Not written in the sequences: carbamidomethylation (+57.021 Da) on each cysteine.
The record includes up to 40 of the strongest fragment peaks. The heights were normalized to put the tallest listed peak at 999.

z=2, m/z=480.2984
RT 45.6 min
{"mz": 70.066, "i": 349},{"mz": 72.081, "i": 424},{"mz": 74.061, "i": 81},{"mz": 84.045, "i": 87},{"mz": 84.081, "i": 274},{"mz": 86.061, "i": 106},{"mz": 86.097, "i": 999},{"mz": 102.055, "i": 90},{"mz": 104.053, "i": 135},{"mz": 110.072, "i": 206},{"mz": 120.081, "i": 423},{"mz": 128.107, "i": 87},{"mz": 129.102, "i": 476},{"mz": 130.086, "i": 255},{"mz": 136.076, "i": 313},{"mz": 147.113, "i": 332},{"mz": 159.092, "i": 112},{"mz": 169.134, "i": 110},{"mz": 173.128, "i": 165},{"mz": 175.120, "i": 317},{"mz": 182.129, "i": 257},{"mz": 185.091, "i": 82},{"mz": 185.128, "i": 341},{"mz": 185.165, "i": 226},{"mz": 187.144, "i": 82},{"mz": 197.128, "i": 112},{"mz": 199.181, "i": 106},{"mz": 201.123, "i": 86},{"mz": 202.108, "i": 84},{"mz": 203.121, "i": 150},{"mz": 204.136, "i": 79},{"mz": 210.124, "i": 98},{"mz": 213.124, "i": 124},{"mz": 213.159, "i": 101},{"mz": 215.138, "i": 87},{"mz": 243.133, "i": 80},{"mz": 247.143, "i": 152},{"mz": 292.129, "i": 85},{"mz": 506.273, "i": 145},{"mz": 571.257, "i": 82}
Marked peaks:
ion	m/z
y1	175.120
b2-H2O	185.091
a1	74.061
imm. K-NH3	84.081
imm. L/I	86.097
Top hit: TTLLDKLR
P(correct): 60%

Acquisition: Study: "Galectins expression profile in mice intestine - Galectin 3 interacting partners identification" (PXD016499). Sampled organism(s): Mus musculus. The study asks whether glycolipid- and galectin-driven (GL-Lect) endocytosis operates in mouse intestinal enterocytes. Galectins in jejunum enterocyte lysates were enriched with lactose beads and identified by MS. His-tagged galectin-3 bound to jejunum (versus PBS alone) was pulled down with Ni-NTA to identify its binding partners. Sample details: strain: C57BL/6; material: jejunum enterocytes. For digestion, trypsin was used. The experiment used HCD for fragmentation.